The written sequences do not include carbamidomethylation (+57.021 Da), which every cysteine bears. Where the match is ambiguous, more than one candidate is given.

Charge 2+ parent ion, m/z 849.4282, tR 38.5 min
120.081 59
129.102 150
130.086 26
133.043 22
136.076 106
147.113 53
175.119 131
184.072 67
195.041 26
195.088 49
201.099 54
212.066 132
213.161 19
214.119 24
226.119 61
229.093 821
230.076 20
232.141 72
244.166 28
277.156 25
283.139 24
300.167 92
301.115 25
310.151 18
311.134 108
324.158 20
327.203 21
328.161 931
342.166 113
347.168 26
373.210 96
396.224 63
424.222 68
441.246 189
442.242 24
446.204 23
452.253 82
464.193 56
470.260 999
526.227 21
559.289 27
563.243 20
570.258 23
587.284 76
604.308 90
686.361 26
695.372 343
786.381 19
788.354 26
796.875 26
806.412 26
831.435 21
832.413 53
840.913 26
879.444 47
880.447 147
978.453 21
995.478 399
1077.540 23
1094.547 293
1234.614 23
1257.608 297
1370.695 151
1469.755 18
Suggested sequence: NNVLYVN(deam)GQPQPPEK 99%
Calculated mass: 1696.8420 Da
Precursor mass error: -0.1 ppm
Cleavages seen: 10 of 14
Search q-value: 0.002
Annotated peaks: y1-H2O (129.102), y1-NH3 (130.086), Y immonium (136.076), y1 (147.113), a2 (201.099), b2-NH3 (212.066), internal VL (213.161), internal NV (214.119), internal QP (226.119), b2 (229.093), internal LY (277.156), internal GQP (283.139), a3 (300.167), internal N(deam)GQ (301.115), b3-H2O (310.151), b3-NH3 (311.134), internal PPE (324.158), internal NVL (327.203), b3 (328.161), y3 (373.210), b4-NH3 (424.222), b4 (441.246), y4-H2O (452.253), y4 (470.260), b5-NH3 (587.284), b5 (604.308), y6 (695.372), parent-NH3++ (840.913), y8 (880.447), y9-NH3 (978.453), y9 (995.478), y10 (1094.547), y11 (1257.608), y12 (1370.695), y13 (1469.755)

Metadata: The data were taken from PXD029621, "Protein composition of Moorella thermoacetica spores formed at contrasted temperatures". The specimen is from Moorella thermoacetica ATCC 39073. Recorded for this sample: strain: ATCC 39073; material: spores; treatment: sporulation at 55 °C; medium: meat liver agar; extract: total spore protein extract. Proteins were proteolysed with trypsin. MS2 spectra: HCD, acquired on Exactive Plus.